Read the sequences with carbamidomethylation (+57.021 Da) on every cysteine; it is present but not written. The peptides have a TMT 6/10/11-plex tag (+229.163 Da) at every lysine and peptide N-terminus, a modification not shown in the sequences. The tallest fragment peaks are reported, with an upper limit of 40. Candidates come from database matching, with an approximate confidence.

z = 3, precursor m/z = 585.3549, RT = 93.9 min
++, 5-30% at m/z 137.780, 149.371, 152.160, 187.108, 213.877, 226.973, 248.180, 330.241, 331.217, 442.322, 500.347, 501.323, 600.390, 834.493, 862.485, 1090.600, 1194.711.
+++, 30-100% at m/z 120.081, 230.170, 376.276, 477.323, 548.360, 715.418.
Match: no peptide assigned
Precursor neutral mass: 1753.043 Da

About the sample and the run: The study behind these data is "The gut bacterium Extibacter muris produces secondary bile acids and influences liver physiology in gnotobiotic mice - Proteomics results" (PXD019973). The biological material was derived from Mus musculus. Experimental condition: material: liver. Proteolysis was carried out with trypsin. Spectra were acquired on Q Exactive HF.